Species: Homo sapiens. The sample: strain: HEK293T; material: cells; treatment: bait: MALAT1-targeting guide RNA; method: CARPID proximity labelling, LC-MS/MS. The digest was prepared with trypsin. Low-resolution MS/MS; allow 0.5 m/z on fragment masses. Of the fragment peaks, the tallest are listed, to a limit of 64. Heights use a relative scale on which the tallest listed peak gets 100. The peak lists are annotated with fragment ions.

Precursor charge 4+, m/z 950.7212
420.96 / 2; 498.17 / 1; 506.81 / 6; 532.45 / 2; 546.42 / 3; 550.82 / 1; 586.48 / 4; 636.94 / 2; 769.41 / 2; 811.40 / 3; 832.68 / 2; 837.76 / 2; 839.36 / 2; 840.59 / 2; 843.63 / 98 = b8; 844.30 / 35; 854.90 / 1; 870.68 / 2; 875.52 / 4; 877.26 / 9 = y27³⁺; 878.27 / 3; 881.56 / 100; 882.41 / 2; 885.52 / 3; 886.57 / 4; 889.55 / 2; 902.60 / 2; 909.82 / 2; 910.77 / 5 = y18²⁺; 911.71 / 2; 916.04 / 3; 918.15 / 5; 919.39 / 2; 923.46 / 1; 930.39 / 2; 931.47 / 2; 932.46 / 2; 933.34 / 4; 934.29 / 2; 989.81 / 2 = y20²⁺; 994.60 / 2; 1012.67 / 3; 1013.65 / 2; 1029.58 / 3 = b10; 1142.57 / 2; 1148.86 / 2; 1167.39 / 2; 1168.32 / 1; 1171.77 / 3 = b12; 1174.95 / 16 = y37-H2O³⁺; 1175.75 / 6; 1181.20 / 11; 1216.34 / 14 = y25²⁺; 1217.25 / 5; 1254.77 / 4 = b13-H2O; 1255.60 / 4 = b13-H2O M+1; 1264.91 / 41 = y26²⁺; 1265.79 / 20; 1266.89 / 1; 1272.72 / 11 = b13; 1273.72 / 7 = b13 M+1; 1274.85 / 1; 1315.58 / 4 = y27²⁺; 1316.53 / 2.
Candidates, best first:
* IFPPETSASVAATPPPSTASAPAAVNSSASADKPLSNM(+31.99)K | 0.25
Observed mass: 3798.856 Da